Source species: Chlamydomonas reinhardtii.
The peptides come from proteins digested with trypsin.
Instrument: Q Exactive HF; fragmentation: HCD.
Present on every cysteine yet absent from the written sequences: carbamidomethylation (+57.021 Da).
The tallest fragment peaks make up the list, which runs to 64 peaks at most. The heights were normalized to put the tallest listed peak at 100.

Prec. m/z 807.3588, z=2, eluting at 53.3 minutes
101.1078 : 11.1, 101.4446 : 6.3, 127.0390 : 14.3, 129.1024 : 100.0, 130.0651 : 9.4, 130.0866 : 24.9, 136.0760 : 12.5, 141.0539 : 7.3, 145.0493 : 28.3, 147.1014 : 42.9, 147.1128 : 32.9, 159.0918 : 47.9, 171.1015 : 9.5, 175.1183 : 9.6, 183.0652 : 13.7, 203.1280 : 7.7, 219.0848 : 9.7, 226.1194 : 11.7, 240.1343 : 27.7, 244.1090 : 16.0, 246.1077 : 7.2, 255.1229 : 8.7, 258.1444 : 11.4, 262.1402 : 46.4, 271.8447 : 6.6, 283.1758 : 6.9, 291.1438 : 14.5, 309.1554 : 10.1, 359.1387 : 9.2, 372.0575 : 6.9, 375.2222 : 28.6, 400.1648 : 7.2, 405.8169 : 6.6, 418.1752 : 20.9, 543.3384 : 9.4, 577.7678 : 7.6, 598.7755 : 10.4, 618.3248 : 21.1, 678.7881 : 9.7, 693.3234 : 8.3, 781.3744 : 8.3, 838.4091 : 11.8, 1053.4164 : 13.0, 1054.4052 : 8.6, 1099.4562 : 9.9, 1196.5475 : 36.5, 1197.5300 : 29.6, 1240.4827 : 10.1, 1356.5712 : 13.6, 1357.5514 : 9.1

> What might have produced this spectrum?
KECPTCGYGWLDK (prob. 0.99)

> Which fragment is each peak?
147.1128 = y1, 262.1402 = y2, 375.2222 = y3, 618.3248 = y5, 838.4091 = y7, 1196.5475 = y10, 598.7755 = y10 2+, 1356.5712 = y11, 678.7881 = y11 2+, 258.1444 = b2, 418.1752 = b3, 1053.4164 = b9, 129.1024 = y1-H2O, 130.0866 = y1-NH3, 240.1343 = b2-H2O, 400.1648 = b3-H2O, 101.1078 = a1, 244.1090 = internal GW, 359.1387 = internal CPT, 136.0760 = imm(Y), 159.0918 = imm(W)

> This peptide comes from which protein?
Uncharacterized protein (CHLRE_16g657650v5, A8J8I8), residues 9 to 21.

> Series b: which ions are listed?
b2, b3 and b9.

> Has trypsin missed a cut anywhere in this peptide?
Cleavage was missed after K1, for a total of 1.